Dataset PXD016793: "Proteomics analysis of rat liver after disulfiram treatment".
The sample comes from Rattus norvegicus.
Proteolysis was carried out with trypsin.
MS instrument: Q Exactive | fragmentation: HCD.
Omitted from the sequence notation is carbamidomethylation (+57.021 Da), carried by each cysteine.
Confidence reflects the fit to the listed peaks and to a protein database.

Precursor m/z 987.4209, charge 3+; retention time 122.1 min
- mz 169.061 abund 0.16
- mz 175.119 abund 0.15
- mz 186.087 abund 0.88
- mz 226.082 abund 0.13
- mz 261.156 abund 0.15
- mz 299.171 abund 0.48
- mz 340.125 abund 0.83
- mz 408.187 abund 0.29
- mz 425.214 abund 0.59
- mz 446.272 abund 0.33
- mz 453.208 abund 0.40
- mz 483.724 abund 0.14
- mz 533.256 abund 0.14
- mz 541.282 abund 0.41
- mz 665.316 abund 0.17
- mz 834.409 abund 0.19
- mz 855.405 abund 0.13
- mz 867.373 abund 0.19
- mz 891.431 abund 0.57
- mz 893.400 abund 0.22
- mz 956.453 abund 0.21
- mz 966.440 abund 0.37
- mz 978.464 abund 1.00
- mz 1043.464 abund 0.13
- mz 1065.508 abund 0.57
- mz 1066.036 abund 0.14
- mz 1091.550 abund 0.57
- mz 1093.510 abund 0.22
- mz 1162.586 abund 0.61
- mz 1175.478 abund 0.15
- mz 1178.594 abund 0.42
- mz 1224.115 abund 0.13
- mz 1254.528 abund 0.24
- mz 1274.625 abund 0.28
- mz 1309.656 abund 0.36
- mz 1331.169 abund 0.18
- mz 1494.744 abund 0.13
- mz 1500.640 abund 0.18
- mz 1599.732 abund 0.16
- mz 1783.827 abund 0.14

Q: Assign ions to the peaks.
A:
  340.125 b3
  425.214 a4
  541.282 y5
  453.208 b4
  1254.528 y20^2
  1093.510 y10
  893.400 y15^2
  956.453 y9
  1500.640 y13
  1599.732 y14
  175.119 y1
  1043.464 y17^2
  855.405 y8
  226.082 b2

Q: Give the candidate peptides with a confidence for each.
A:
1. [Gln->pyro-Glu]-QNNICFDNWWVDEYHTQADHSAAR (99%)
Probably co-isolated: GHSHFVSDVVISSDGQFALSGSWDGTLR (3+, m/z 987.81): y4 446.272, b6 665.316, y7 834.409, b8 867.373, y8 891.431, b9 966.440, y9 978.464, b10 1065.508, y10 1091.550, y11 1162.586, b11 1178.594, y12 1309.656, y17 1783.827